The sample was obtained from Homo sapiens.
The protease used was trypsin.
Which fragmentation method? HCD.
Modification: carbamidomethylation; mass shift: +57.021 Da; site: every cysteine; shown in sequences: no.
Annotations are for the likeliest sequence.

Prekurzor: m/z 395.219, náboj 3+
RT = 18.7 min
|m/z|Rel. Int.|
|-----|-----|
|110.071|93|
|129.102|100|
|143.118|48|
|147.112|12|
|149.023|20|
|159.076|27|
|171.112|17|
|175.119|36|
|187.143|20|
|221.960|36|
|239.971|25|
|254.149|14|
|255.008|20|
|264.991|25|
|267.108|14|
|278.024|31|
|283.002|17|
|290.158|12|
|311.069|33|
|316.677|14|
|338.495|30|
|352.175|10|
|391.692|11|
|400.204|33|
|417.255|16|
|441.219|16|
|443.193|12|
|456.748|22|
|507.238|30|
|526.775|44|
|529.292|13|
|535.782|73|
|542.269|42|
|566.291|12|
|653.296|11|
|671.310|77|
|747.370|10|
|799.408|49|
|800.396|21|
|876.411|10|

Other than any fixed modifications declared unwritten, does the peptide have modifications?
No.

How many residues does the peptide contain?
10 residues in total.

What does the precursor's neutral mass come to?
First m/z − 1.00728, then × 3: 1182.635 Da.

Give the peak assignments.
110.07 is imm H; 143.12 is a2; 159.08 is GT internal; 171.11 is b2; 175.12 is y1; 254.15 is b3-H2O; 267.11 is HE internal; 391.69 is y6-NH3 2+; 400.20 is y6 2+; 441.22 is y3; 456.75 is y7 2+; 526.78 is y9-H2O 2+; 535.78 is y9 2+; 542.27 is y4; 653.30 is y5-H2O; 671.31 is y5; 799.41 is y6

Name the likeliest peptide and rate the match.
IGTLKETHER [0.99]